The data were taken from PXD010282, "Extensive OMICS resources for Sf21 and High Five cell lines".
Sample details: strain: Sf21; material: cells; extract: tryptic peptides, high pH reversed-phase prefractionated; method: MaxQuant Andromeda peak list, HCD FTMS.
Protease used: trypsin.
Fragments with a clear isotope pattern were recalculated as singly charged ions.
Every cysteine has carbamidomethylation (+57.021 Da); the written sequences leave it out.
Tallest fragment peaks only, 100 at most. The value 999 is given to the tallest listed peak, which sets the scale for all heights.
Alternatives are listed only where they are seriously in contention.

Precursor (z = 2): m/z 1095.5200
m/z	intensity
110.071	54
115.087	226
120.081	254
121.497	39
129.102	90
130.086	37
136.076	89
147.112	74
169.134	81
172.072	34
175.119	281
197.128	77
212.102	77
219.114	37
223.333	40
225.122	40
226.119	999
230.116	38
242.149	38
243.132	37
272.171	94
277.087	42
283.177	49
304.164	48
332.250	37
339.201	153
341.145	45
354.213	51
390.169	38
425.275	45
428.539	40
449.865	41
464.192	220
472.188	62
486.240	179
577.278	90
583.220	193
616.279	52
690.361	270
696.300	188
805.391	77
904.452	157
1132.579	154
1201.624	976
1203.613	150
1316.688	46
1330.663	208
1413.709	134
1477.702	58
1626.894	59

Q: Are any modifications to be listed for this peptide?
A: Yes. Present: oxidation on M7.

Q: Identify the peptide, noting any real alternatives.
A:
1. CVDPQLM(+15.99)EPSIVDIICER 99%

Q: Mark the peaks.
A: 175.12 (y1), 226.12 (PQ internal), 242.15 (QL internal), 277.09 (M(+15.99)E internal), 304.16 (y2), 339.20 (PQL internal), 341.15 (DPQ internal), 390.17 (LM(+15.99)E internal), 464.19 (y3), 472.19 (b4), 486.24 (PQLM(+15.99) internal), 577.28 (y4), 583.22 (b5-NH3), 690.36 (y5), 696.30 (b6-NH3), 805.39 (y6), 904.45 (y7), 1201.62 (y10), 1330.66 (y11), 1413.71 (y12-CH4SO), 1477.70 (y12)

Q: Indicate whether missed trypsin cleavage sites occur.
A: None present.